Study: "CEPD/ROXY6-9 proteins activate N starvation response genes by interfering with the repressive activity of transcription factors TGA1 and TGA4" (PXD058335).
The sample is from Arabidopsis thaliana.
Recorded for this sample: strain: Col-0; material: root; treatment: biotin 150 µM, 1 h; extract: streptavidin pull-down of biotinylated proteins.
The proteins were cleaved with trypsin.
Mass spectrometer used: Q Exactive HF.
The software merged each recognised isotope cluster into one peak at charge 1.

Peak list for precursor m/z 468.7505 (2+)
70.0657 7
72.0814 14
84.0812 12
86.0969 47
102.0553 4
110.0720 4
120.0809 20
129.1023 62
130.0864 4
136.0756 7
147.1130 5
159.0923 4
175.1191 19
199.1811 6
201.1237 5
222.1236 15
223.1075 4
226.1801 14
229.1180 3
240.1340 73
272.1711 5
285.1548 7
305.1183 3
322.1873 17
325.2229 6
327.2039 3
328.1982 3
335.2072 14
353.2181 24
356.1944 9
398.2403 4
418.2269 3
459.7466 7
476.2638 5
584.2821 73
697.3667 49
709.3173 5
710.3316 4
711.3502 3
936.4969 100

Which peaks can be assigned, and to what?
175.1191: y1 | 322.1873: y2 | 584.2821: y4 | 697.3667: y5 | 240.1340: b2 | 353.2181: b3 | 222.1236: b2-H2O | 223.1075: b2-NH3 | 335.2072: b3-H2O | 325.2229: a3 | 459.7466: prec-H2O²⁺ | 936.4969: prec | 201.1237: int(ID-CO) | 229.1180: int(ID) | 84.0812: imm K-NH3 | 86.0969: imm L/I | 120.0809: imm F

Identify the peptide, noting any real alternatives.
(pyro)-QKIDFFR
Probability: 95%

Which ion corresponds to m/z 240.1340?
The signal at m/z 240.1340 is annotated b2: the first 2 residues (QK), charge 1+.

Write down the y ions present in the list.
y1, y2, y4 and y5.

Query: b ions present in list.
b2 and b3.

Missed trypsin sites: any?
1 in total, after K2.